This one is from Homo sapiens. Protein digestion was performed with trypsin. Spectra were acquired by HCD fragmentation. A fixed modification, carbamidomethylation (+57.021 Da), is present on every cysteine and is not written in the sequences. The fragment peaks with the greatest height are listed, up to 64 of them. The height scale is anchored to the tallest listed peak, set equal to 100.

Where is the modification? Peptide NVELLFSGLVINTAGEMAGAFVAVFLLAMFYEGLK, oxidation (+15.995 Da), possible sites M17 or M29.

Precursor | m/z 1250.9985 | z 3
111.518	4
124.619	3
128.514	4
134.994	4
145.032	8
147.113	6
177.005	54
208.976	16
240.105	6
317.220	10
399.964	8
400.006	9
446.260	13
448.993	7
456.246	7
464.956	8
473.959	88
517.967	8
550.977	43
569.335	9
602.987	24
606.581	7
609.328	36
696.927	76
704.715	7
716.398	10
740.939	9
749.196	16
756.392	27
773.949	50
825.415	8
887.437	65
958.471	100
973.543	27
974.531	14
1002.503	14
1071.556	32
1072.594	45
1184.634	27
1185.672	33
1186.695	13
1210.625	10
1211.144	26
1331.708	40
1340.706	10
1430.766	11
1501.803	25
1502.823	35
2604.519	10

Answer: M17 (NVELLFSGLVINTAGEM[Oxidation]AGAFVAVFLLAMFYEGLK). M17, not M29, is consistent with y7 at 887.437, y8 at 958.471 and y11 at 1331.708.

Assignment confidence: high
Fragment matches:
y1 +K: 147.113
y3 +GL: 317.220
y4 +E: 446.260
y5 +Y: 609.328
y6 +F: 756.392
y7 +M: 887.437
y8 +A: 958.471
y9 +L: 1071.556
y10 +L: 1184.634
y11 +F: 1331.708
y12 +V: 1430.766
y13 +A: 1501.803
b4: 456.246
b5 +L: 569.335
b6 +F: 716.398
b9 +SGL: 973.543
b10 +V: 1072.594
b11 +I: 1185.672